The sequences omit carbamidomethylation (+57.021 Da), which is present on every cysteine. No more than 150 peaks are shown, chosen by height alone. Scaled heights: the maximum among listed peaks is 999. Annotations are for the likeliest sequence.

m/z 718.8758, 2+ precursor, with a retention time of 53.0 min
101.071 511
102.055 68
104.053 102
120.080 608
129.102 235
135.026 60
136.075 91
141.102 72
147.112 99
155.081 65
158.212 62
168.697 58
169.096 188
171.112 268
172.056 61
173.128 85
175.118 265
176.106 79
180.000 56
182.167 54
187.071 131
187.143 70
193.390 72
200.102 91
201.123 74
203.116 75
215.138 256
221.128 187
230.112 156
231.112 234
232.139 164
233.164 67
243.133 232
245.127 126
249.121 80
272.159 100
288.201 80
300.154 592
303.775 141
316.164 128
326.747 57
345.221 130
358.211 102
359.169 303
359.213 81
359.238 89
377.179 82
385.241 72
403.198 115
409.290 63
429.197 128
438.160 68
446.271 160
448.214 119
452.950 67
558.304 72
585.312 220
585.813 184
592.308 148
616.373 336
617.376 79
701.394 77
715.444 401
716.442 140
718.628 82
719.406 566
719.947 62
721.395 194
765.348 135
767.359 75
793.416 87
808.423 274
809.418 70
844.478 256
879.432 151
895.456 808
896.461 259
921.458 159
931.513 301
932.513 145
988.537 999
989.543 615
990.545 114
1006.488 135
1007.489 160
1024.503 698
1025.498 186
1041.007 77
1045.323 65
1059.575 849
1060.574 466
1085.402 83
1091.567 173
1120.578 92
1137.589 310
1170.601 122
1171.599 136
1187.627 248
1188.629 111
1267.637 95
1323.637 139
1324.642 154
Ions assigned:
m/z 175.118: y1+
m/z 288.201: y2+
m/z 359.238: y3+
m/z 446.271: y4+
m/z 721.395: y6+
m/z 808.423: y7+
m/z 895.456: y8+
m/z 1024.503: y9+
m/z 1137.589: y10+
m/z 1323.637: y12+
m/z 171.112: b2+
m/z 300.154: b3+
m/z 1006.488: y9-H2O+
m/z 272.159: a3+
m/z 429.197: internal GELE
m/z 101.071: Imm-Q
m/z 102.055: Imm-E
m/z 120.080: Imm-F
m/z 896.461: y8+ isotope
m/z 1007.489: y9-H2O+ isotope
m/z 1025.498: y9+ isotope
m/z 1324.642: y12+ isotope
Plausible peptides:
  IGELESSFQSALR 90%
PTMs: none | Molecular formula: C62H101N17O22 | Monoisotopic mass: 1435.7307 Da | Precursor mass error: +4.4 ppm | Explained intensity: 32% | Source protein: Major antigen-like (LOC116302483, A0A6P8IMP2)

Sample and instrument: The biological material was derived from Actinia fragacea. Experimental condition: extract: SDT buffer protein extract, trypsin digest. The peptides come from proteins digested with trypsin. Spectra were acquired by HCD fragmentation; the instrument was Q Exactive HF.